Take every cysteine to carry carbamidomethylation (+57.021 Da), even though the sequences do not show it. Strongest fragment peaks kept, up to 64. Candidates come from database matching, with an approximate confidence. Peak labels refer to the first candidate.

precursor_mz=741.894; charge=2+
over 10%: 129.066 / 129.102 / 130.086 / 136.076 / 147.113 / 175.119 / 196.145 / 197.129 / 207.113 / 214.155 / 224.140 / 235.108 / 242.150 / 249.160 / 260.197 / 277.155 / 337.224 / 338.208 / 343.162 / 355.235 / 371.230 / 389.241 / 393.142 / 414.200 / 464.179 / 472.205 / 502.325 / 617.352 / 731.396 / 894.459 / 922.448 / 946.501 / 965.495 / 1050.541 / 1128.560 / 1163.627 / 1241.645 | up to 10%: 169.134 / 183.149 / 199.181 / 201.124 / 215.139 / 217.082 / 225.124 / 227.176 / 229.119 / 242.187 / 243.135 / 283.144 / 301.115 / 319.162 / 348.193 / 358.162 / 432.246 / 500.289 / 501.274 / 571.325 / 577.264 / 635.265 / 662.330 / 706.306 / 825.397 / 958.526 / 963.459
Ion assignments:
y1 +K	147.11
y2 +L	260.20
y3 +E	389.24
y4 +L	502.33
y5 +D	617.35
y6 +N	731.40
y7 +Y	894.46
y8 +A	965.50
y9 +Y	1128.56
y10 +I	1241.65
b2 +QI	242.15
b3 +I	355.24
y1-H2O	129.10
y1-NH3	130.09
y2-H2O	242.19
y3-H2O	371.23
b2-H2O	224.14
b2-NH3	225.12
b3-H2O	337.22
b3-NH3	338.21
b4-H2O	500.29
b4-NH3	501.27
b5-H2O	571.33
b8-H2O	963.46
a2	214.16
II-CO internal	199.18
DL-CO internal	201.12
YA-CO internal	207.11
LE-CO internal	215.14
II internal	227.18
DL internal	229.12
YA internal	235.11
LE internal	243.14
IY-CO internal	249.16
IY internal	277.16
NDL internal	343.16
IYA internal	348.19
DLE internal	358.16
YND internal	393.14
AYND internal	464.18
NDLE internal	472.21
Imm-Y	136.08
Top hit: QIIYAYNDLELK
ID confidence: secure
PTMs: none; Elemental formula: C69H107N15O21; Calculated monoisotopic mass: 1481.7766 Da; Share of listed intensity explained: 71%; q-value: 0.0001; Protein: DNA gyrase subunit B (gyrB, D5RE78); Protein's organism: Fusobacterium nucleatum; Neutral mass: 1481.773 Da; Order taken from the database: Q1-I2

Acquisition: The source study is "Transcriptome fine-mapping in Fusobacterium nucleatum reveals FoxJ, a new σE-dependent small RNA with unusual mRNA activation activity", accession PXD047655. Sample origin: Fusobacterium nucleatum subsp. nucleatum ATCC 23726. The sample: strain: ATCC 23726; material: cells; genome: NZ_CP028109.1. Proteins were proteolysed with trypsin. Spectra were recorded on Orbitrap Fusion using HCD fragmentation.